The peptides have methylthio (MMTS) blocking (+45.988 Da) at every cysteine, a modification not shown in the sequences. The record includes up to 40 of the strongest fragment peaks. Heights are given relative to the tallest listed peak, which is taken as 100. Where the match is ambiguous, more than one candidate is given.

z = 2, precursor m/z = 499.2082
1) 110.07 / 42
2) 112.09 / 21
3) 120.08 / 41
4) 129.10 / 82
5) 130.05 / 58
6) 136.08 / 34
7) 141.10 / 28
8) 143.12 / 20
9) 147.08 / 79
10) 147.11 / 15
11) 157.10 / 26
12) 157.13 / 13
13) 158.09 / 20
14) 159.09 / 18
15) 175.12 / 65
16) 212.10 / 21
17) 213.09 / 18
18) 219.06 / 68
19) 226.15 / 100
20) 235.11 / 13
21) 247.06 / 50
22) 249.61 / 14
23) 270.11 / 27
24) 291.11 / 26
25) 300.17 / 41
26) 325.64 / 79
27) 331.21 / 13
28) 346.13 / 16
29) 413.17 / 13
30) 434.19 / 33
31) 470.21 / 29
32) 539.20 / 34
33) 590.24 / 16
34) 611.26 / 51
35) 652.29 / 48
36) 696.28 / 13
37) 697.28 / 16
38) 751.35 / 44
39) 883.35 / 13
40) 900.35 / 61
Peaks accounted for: 112.09 R-NH3 immonium, 158.09 y1-NH3, 175.12 y1, 219.06 a2, 247.06 b2, 270.11 y4 2+, 346.13 b3, 539.20 y4, 652.29 y5, 751.35 y6, 900.35 y7
ID: PCVLTNCR
ID confidence: high
Mods: only the fixed ones
Explained intensity: 32%
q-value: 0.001
Source protein: 4-trimethylaminobutyraldehyde dehydrogenase (ALDH9A1, P49189)
Position in protein: 375-382
Species: Homo sapiens
Measured neutral mass: 996.402 Da
Residues whose order the peaks leave open: T5-C7

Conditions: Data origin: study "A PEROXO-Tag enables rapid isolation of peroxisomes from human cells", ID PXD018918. The sample was prepared from Homo sapiens. The study introduces a peroxisome-targeted 3XHA epitope tag (PEROXO-Tag) and an anti-HA immunoprecipitation workflow for rapid isolation of peroxisomes from HEK293T cells, characterised by proteomics. Sample details: strain: HEK293T; material: whole-cell lysate; extract: none (whole-cell digest); pool: Control-PEROXO and HA-PEROXO cells combined, high pH fractionated. Peptides were generated by digestion with trypsin. Acquired on Q Exactive HF-X.